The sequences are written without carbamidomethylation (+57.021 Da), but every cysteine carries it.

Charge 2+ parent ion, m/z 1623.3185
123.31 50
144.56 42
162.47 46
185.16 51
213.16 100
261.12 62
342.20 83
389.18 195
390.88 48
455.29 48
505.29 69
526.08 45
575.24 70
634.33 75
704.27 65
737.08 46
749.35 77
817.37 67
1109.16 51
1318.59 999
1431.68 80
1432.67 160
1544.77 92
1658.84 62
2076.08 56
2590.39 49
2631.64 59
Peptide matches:
1. VLELPYQGEELSMVILLPDDIEDESTGLK (90%)
Chemical formula: C144H233N31O51S
Monoisotopic mass: 3244.6312 Da
Precursor error: -2.7 ppm
Cleavages seen: 9 of 28
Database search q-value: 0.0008
Protein's organism: Homo sapiens
Order not fixed by the main ion series: V1-L2, P5-I15, P18-E22, S25-K29
Peak labels:
ion	m/z
a2	185.16
b2	213.16
int(PY)	261.12
b3	342.20
int(PYQ)	389.18
b4	455.29
y5	505.29
int(PYQGE)	575.24
y6	634.33
y7	749.35
y12	1318.59
y13	1431.68
y14	1544.77

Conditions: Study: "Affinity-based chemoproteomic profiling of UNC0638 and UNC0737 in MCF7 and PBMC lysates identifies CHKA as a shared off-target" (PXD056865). The origin of the sample is Homo sapiens. Protein digestion was performed with trypsin. The data come from Q Exactive. Fragment peaks have been charge-reduced to 1+ wherever their charge could be determined.